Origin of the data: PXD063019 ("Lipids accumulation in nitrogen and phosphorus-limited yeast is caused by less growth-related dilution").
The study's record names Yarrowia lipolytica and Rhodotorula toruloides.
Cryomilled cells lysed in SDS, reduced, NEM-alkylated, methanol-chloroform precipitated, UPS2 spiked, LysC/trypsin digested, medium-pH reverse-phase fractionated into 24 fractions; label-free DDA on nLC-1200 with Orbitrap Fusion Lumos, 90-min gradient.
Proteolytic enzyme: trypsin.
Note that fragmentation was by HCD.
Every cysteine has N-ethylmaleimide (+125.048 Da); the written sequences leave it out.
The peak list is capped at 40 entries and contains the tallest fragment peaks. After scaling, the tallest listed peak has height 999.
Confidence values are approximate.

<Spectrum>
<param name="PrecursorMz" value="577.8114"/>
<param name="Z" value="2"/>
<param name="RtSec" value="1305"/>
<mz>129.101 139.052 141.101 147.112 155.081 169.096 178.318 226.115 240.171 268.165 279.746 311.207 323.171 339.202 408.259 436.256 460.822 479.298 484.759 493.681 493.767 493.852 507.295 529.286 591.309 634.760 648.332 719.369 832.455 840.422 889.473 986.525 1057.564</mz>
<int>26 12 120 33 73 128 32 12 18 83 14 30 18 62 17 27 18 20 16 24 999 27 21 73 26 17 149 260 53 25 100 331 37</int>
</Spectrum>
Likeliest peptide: PAPGIAGGTSAQK - confident
Modifications: none
Molecular formula: C49H83N15O17
Calculated monoisotopic mass: 1153.6091 Da
Error: -0.8 ppm
Bond coverage: 8 of 12
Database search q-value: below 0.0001
Residues whose order the peaks leave open: G8-Q12
Identified fragments: 147.112 is y1+; 591.309 is y6+; 648.332 is y7+; 719.369 is y8+; 832.455 is y9+; 889.473 is y10+; 986.525 is y11+; 493.767 is y11++; 1057.564 is y12+; 529.286 is y12++; 169.096 is b2+; 323.171 is b4+; 436.256 is b5+; 507.295 is b6+; 129.101 is y1-H2O+; 484.759 is y11-H2O++; 141.101 is a2+; 408.259 is a5+; 479.298 is a6+; 155.081 is PG internal; 268.165 is PGI internal; 339.202 is APGI internal